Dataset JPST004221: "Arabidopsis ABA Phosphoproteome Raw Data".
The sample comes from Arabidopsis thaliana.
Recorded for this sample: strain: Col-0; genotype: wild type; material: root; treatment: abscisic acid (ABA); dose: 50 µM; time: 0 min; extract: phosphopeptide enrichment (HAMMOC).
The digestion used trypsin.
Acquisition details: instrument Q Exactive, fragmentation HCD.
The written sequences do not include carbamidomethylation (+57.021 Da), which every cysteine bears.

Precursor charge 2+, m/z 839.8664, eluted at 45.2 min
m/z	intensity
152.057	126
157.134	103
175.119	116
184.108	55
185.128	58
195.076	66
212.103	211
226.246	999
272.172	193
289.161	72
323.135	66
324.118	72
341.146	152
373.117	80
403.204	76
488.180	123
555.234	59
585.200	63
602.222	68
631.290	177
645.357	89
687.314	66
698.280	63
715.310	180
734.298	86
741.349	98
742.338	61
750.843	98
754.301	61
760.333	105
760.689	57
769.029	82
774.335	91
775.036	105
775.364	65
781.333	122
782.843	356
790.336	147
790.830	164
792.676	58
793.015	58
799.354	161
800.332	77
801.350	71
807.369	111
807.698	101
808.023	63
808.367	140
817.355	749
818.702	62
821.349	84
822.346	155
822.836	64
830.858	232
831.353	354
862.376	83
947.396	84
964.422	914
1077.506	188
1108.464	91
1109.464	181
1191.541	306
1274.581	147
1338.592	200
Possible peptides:
* NPEM[+15.9949]NLFGENNNNR	99%
Mods: oxidation on M4; Calculated monoisotopic mass: 1677.7165 Da; Precursor mass error: +1.0 ppm; Explained intensity: 57%; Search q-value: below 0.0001
Ion assignments:
175.119  y1
289.161  y2
403.204  y3
631.290  y5
760.333  y6
817.355  y7
964.422  y8
1077.506  y9
1191.541  y10
1338.592  y11
782.843  y13++
212.103  b2
341.146  b3
488.180  b4
602.222  b5
715.310  b6
862.376  b7
800.332  y7-NH3
947.396  y8-NH3
1274.581  y11-CH4SO
750.843  y13-CH4SO++
774.335  y13-NH3++
195.076  b2-NH3
323.135  b3-H2O
324.118  b3-NH3
585.200  b5-NH3
698.280  b6-NH3
184.108  a2
687.314  a6
830.858  precursor-H2O++
831.353  precursor-NH3++